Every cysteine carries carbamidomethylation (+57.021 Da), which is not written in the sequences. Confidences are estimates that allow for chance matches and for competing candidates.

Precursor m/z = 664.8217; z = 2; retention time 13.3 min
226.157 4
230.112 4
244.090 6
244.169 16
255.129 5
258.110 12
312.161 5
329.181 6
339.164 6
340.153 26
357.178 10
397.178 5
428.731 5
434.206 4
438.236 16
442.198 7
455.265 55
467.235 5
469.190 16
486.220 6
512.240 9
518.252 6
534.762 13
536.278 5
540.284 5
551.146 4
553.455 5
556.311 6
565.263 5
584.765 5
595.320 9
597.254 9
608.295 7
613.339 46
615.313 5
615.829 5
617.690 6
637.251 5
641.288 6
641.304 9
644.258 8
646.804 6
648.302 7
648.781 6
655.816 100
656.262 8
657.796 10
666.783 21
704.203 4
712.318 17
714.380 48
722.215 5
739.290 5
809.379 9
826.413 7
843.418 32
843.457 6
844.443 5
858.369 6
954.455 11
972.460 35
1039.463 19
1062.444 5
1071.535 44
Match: QEVEETGTPNPK [0.99]
Modifications: none
Chemical formula: C55H89N15O23
Monoisotopic mass: 1327.6256 Da
Error: +2.5 ppm
Explained intensity: 64%
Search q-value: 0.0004
Measured neutral mass: 1327.629 Da
Stretches of unproven order: Q1-E2, P9-N10, P11-K12
Interpreted peaks: y2-18 226.157, a2 230.112, y2 244.169, b2 258.110, a3 329.181, b3-18 339.164, b3-17 340.153, b3 357.178, y4-17 438.236, y4 455.265, b4-17 469.190, b4 486.220, y10^2+ 536.278, y5 556.311, y6-18 595.320, b5-18 597.254, y6 613.339, parent-18^2+ 655.816, y7 714.380, y8 843.418, y9-18 954.455, y9 972.460, y10 1071.535

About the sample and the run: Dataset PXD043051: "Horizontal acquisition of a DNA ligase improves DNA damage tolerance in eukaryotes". Sample species: Adineta vaga. Sample conditions: material: whole animal soluble protein extract. Enzyme used for proteolysis: trypsin. Acquisition instrument: timsTOF Pro.